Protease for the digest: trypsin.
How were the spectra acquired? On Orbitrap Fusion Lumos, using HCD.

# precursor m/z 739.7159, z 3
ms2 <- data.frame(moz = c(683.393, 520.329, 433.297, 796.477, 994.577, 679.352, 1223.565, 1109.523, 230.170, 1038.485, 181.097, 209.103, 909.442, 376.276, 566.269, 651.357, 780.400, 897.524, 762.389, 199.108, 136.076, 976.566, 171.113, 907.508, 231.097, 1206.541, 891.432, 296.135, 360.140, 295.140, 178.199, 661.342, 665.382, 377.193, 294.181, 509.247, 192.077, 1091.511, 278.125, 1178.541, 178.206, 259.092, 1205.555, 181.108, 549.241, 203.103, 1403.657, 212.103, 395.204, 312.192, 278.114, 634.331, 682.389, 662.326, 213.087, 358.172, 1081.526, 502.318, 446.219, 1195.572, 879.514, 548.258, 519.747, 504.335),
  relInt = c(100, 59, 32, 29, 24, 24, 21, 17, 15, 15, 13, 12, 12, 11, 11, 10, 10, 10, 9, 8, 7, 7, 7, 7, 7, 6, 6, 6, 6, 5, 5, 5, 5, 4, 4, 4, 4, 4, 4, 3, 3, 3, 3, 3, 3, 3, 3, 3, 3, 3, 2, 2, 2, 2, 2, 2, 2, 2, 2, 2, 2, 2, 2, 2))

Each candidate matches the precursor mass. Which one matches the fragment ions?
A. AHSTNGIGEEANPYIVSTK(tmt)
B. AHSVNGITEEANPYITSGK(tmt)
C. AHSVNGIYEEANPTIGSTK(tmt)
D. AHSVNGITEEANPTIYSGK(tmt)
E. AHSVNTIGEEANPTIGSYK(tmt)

D - AHSVNGITEEANPTIYSGK(tmt). b and y ions matched in the spectrum: 3 for A, 17 for B, 7 for C, 19 for D and 15 for E.

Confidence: 99%
Peak labels: [(136.076, "immonium Y"), (171.113, "GI internal"), (181.097, "PT-H2O internal"), (181.108, "a2"), (199.108, "PT internal"), (203.103, "TE-CO internal"), (209.103, "b2"), (212.103, "NP internal"), (213.087, "TE-H2O internal"), (230.170, "tag ion"), (231.097, "TE internal"), (259.092, "EE internal"), (278.125, "b3-H2O"), (294.181, "PTI-H2O internal"), (296.135, "b3"), (312.192, "PTI internal"), (358.172, "SVNG internal"), (360.140, "TEE internal"), (376.276, "y1"), (377.193, "b4-H2O"), (395.204, "b4"), (433.297, "y2"), (446.219, "b9-H2O(2+)"), (502.318, "y3-H2O"), (509.247, "b5"), (519.747, "b10(2+)"), (520.329, "y3"), (548.258, "b6-H2O"), (549.241, "b6-NH3"), (566.269, "b6"), (651.357, "a7"), (661.342, "b7-H2O"), (662.326, "b7-NH3"), (665.382, "y4-H2O"), (679.352, "b7"), (683.393, "y4"), (762.389, "b8-H2O"), (780.400, "b8"), (796.477, "y5"), (879.514, "y6-H2O"), (891.432, "b9-H2O"), (897.524, "y6"), (909.442, "b9"), (976.566, "y7-H2O"), (994.577, "y7"), (1038.485, "b10"), (1081.526, "a11"), (1091.511, "b11-H2O"), (1109.523, "b11"), (1195.572, "a12"), (1205.555, "b12-H2O"), (1206.541, "b12-NH3"), (1223.565, "b12"), (1403.657, "b14-H2O")]